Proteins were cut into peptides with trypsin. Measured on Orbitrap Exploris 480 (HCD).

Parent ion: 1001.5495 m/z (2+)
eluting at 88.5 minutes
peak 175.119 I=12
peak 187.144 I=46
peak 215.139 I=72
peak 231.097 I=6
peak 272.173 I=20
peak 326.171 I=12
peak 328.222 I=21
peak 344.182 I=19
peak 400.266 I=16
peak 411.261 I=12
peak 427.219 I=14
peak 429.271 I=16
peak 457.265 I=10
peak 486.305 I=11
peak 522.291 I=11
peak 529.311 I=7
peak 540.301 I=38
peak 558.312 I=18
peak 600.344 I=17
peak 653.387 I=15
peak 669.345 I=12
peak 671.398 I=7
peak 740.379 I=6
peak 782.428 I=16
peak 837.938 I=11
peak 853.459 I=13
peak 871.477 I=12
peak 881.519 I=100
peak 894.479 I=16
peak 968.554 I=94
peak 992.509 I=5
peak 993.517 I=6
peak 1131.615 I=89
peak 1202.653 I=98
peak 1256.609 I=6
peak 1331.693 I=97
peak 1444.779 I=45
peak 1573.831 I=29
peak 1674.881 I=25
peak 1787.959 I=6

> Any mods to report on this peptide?
None to report.

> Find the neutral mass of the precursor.
M = (m/z − 1.00728) × 2 = 2001.084 Da.

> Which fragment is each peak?
881.519 y8
1202.653 y11
1331.693 y12
968.554 y9
1131.615 y10
215.139 b2
187.144 a2
1444.779 y13
540.301 b5-H2O
1573.831 y14
1674.881 y15
328.222 b3
272.173 y2
344.182 internal LTE
558.312 b5
600.344 y5
894.479 y16++
400.266 y3
782.428 b7-H2O
429.271 b4
653.387 b6-H2O
853.459 b8-H2O
871.477 b8
411.261 b4-H2O
326.171 internal LTE-H2O
175.119 y1
837.938 y15++
457.265 internal ILTE
529.311 y4
671.398 b6
1787.959 y16
231.097 internal TE

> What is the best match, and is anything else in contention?
#1 TILTELEAYSPALAEKPR (prob. 0.99)

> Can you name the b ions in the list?
b2, b3, b4, b5, b6 and b8.

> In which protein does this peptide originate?
GTPase Obg (obg, A1B9C8), residues 257 to 274.

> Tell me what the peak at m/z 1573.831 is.
The peak at m/z 1573.831 is y14: the last 14 residues (ELEAYSPALAEKPR), charge 1+.